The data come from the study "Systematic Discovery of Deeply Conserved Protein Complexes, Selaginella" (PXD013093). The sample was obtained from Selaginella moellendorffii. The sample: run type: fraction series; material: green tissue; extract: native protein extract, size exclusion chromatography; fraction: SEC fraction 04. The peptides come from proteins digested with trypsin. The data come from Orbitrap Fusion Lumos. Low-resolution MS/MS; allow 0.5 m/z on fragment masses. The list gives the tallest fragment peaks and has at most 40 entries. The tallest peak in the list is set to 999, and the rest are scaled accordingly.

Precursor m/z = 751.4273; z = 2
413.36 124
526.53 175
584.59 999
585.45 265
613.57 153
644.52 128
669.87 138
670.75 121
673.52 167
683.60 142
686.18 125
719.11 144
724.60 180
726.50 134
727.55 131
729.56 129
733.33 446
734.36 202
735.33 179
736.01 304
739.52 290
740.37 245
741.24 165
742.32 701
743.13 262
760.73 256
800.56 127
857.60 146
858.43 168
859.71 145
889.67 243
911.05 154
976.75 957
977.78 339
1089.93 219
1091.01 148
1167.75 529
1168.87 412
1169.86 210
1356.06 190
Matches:
* ALDLLSESVNSLIK (90%)
Modified residues: none; Elemental formula: C66H116N16O23; Monoisotopic mass: 1500.8399 Da; Explained intensity: 37%; Bonds covered: 6 of 13; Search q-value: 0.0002; Observed mass: 1500.840 Da
Identified fragments: 413.36 b4, 526.53 b5, 613.57 b6, 673.52 y6, 724.60 b7-H2O, 742.32 precursor-H2O++, 760.73 y7, 889.67 y8, 976.75 y9, 977.78 y9 isotope, 1089.93 y10, 1091.01 y10 isotope, 1356.06 b13